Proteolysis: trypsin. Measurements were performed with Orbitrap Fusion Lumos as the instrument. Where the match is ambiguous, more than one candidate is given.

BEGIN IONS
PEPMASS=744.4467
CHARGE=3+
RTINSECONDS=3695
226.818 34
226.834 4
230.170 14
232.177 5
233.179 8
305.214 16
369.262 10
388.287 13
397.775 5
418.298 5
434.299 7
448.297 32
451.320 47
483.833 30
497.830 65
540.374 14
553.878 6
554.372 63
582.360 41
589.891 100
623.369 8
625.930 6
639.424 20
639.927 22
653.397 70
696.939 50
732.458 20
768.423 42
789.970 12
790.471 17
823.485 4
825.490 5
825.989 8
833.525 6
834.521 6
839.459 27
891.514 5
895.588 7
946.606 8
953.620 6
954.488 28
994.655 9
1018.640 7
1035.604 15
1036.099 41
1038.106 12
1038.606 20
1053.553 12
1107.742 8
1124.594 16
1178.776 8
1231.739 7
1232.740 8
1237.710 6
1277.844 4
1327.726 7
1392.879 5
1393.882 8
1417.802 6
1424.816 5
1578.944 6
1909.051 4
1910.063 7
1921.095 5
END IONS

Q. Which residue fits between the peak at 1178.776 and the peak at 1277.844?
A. The gap is 99.068, which matches valine (V), residue mass 99.068.

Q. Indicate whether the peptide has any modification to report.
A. Yes, report a TMTpro tag on the N-terminus, a TMTpro tag on K1, deamidation on N10 and a TMTpro tag on K13.

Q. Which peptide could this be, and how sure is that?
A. [+304.2071]-K[+304.2071]GTVIAVDAN[+0.9840]AMK[+304.2071] (0.99)

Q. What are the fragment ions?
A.
305.214 → cleaved tag
369.262 → b1^2
397.775 → b2^2
448.297 → b3^2
451.320 → y1
497.830 → b4^2
554.372 → b5^2
582.360 → y2
589.891 → b6^2
639.424 → b7^2
639.927 → b7^2 iso1
653.397 → y3
696.939 → b8^2
732.458 → b9^2
768.423 → y4
789.970 → b10^2
790.471 → b10^2 iso1
825.490 → b11^2
825.989 → b11^2 iso1
839.459 → y5
895.588 → b3
954.488 → y6
994.655 → b4
1053.553 → y7
1107.742 → b5
1124.594 → y8
1178.776 → b6
1277.844 → b7
1392.879 → b8
1393.882 → b8 iso1
1578.944 → b10